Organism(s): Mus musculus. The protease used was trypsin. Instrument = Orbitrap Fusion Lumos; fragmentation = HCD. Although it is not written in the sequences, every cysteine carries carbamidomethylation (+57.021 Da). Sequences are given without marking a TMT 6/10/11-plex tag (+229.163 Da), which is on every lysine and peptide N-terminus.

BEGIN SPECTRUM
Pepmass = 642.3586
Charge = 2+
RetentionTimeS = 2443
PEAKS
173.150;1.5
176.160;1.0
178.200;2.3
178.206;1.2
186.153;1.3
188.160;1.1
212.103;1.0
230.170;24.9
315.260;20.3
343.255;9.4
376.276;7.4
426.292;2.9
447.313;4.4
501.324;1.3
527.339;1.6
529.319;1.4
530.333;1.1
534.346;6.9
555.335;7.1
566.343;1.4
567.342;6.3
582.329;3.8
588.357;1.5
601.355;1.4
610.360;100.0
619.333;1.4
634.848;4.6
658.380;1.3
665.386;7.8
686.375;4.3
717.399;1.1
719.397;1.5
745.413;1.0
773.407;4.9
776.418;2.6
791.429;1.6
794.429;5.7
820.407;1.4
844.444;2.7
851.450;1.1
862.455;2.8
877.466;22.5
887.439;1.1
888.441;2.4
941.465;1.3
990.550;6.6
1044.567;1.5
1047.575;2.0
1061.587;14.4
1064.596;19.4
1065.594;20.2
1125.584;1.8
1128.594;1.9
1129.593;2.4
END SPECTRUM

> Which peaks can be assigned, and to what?
376.276 = y1+, 447.313 = y2+, 534.346 = y3+, 665.386 = y4+, 794.429 = y5+, 941.465 = y6+, 343.255 = b1+, 619.333 = b3+, 776.418 = y5-H2O+, 877.466 = y6-CH4SO+, 426.292 = b2-CH4SO+, 555.335 = b3-CH4SO+, 686.375 = b4-CH4SO+, 773.407 = b5-CH4SO+, 844.444 = b6-CH4SO+, 315.260 = a1+, 610.360 = parent-CH4SO++, 230.170 = intact tag

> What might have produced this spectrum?
IM[Oxidation]EMSAK
Est. probability: 99%